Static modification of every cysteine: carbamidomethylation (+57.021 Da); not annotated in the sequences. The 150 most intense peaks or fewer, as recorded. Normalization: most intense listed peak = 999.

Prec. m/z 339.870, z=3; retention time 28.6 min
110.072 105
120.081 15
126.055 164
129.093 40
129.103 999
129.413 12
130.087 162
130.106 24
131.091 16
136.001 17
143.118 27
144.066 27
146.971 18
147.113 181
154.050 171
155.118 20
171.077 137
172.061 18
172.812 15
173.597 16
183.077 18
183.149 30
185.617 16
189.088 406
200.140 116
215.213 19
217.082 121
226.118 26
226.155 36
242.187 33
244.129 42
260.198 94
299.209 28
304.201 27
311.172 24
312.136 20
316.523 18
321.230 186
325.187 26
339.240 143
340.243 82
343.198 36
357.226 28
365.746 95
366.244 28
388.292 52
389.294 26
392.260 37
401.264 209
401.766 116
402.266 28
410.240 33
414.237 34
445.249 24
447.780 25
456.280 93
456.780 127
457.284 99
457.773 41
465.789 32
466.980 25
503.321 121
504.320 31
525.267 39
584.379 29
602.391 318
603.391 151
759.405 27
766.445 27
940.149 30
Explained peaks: y1 +K (147.113), y2 +I (260.198), y3 +K (388.292), y4 +D (503.321), y5 +V (602.391), y6++ +K (365.746), y7++ +A (401.264), y8++ +E (465.789), b2 +SE (217.082), y1-H2O (129.103), y1-NH3 (130.087), y2-H2O (242.187), y5-H2O (584.379), y7-H2O++ (392.260), y8-H2O++ (456.780), a2 (189.088), AK internal (200.140), DK internal (244.129), AKV internal (299.209), KVD internal (343.198), AKVD internal (414.237), VDKI internal (456.280), y1-H2O iso1 (130.106), y1-NH3 iso1 (131.091), y6++ iso1 (366.244), y3 iso1 (389.294), y7++ iso1 (401.766), y7++ iso2 (402.266), y8-H2O++ iso1 (457.284), y4 iso1 (504.320), y5 iso1 (603.391)
Ranking:
1. SEAKVDKIK (confident)
Cleavages seen: 8 of 8
Protein: Meiotic recombination protein DMC1/LIM15 homolog (DMC1, Q14565)
Protein positions: 66-74
Organism: Homo sapiens
Precursor neutral mass: 1016.588 Da

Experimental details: Origin (species): Homo sapiens. Fragmentation mode: HCD.